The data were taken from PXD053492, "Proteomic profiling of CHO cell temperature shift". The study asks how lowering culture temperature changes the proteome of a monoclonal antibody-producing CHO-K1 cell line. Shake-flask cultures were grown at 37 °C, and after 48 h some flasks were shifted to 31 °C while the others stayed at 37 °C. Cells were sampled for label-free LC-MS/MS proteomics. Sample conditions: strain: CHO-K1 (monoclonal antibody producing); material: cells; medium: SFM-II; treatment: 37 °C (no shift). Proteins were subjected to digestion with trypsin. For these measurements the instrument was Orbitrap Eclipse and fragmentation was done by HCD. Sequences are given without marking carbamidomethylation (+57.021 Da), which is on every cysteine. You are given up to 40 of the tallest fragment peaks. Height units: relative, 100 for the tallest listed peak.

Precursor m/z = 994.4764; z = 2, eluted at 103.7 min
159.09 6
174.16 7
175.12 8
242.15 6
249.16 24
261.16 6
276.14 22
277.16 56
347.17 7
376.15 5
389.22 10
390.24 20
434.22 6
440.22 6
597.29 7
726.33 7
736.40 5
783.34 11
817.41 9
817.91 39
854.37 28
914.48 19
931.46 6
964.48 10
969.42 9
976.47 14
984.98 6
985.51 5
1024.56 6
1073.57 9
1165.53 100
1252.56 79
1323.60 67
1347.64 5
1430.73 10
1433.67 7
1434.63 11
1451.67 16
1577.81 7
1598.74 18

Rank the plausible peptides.
LYIFQASPVDAGEYVCR
Confidence: 0.99

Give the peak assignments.
1165.53 -> y10 | 1252.56 -> y11 | 1323.60 -> y12 | 277.16 -> b2 | 854.37 -> y7 | 249.16 -> a2 | 276.14 -> internal FQ | 390.24 -> b3 | 1598.74 -> y14 | 1451.67 -> y13 | 1434.63 -> y13-NH3 | 783.34 -> y6 | 389.22 -> internal IFQ | 969.42 -> y8 | 175.12 -> y1 | 597.29 -> y4 | 347.17 -> internal FQA | 1433.67 -> y13-H2O | 726.33 -> y5 | 261.16 -> internal IF | 434.22 -> y3 | 736.40 -> b6

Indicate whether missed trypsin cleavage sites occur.
No.

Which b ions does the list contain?
b2, b3 and b6.

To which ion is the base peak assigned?
The peak at m/z 1165.53 comes from y10, that is, the last 10 residues (PVDAGEYVCR), charge 1+.

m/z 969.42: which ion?
m/z 969.42 is due to y8, that is, the last 8 residues (DAGEYVCR), charge 1+.